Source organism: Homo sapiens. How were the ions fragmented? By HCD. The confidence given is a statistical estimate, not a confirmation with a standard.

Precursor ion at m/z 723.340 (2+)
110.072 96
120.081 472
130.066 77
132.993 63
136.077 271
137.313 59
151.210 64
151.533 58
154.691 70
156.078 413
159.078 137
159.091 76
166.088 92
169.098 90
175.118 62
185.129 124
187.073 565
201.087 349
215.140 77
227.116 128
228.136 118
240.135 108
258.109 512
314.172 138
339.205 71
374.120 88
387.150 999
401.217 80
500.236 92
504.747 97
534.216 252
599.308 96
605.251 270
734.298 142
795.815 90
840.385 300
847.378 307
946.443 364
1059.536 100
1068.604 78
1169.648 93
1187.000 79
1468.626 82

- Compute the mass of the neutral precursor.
  Applying (m/z − 1.00728) × 2 yields 1444.665 Da.

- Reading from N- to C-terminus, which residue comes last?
  Histidine, written H.

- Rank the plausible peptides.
  1. DAAEIVLEAFC(+57.02)AH (90%)

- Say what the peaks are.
  387.150 [b4], 187.073 [b2], 258.109 [b3], 120.081 [immonium F], 156.078 [y1], 946.443 [y8], 201.087 [AE internal], 847.378 [y7], 605.251 [y5], 534.216 [y4], 734.298 [y6], 314.172 [AEI internal], 159.078 [a2], 227.116 [y2], 1059.536 [b10], 110.072 [immonium H], 599.308 [b6], 500.236 [b5]

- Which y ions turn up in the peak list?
  y1, y2, y4, y5, y6, y7 and y8.